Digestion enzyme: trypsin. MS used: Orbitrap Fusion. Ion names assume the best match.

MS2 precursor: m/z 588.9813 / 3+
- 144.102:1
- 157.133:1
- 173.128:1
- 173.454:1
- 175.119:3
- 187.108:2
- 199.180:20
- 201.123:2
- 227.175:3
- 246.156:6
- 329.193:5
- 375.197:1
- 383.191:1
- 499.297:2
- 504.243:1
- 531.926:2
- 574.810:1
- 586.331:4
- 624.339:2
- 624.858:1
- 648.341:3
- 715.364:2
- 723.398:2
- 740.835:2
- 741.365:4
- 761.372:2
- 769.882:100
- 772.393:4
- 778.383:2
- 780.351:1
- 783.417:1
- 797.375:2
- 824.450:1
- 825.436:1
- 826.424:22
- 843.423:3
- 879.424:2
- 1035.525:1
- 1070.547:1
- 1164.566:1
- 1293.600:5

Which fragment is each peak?
175.119 y1 +R, 246.156 y2 +A, 375.197 y3 +E, 504.243 y4 +E, 780.351 y6 +FE, 879.424 y7 +V, 1035.525 y8 +R, 574.810 y9++ +I, 648.341 y10++ +F, 741.365 y12++ +GE, 769.882 y13++ +G, 826.424 y14++ +I, 227.175 b2 +II, 761.372 y13-NH3++, 199.180 a2

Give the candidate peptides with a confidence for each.
1. IIGGEFIRVFEEEAR: 0.99